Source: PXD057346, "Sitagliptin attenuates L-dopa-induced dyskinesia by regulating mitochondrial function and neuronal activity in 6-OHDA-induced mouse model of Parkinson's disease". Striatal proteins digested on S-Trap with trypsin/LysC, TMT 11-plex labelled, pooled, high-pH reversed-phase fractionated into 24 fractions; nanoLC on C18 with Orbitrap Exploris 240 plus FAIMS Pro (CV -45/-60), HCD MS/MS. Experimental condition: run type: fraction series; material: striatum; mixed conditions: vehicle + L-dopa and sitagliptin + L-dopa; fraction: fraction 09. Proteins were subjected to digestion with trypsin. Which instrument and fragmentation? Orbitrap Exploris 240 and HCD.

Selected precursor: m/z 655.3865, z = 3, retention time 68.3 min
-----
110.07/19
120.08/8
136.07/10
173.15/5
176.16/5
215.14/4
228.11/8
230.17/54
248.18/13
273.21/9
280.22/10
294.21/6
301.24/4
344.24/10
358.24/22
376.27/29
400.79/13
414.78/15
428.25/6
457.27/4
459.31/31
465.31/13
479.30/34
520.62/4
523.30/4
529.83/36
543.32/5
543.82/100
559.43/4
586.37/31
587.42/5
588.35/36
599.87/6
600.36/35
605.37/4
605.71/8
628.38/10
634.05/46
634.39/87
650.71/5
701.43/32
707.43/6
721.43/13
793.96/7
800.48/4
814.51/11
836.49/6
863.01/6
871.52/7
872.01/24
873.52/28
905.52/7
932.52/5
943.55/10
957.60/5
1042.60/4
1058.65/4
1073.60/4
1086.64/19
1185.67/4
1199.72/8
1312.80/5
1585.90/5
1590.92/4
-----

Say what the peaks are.
376.27 -> y1, 523.30 -> y2, 587.42 -> b1, 294.21 -> b1^2+, 358.24 -> b2^2+, 414.78 -> b3^2+, 957.60 -> b4, 479.30 -> b4^2+, 1086.64 -> b5, 543.82 -> b5^2+, 1199.72 -> b6, 600.36 -> b6^2+, 1312.80 -> b7, 721.43 -> b8^2+, 459.31 -> y2-64, 588.35 -> y3-64, 701.43 -> y4-64, 814.51 -> y5-64, 943.55 -> y6-64, 1185.67 -> y8-64, 559.43 -> a1, 1058.65 -> a5, 634.05 -> parent-64^3+, 230.17 -> intact tag, 634.39 -> parent-64^3+ M+1

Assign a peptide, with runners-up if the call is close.
(tmt)-K(tmt)QLEEILEM(ox)K(tmt)
Est. probability: 0.99

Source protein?
ERC protein 2 (Erc2, Q6PH08), residues 846 to 855.

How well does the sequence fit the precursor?
The error is -13.0 ppm relative to the theoretical m/z of 655.3950.

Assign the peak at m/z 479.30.
You are looking at b4^2+ at m/z 479.30, which corresponds to the first 4 residues (KQLE), charge 2+.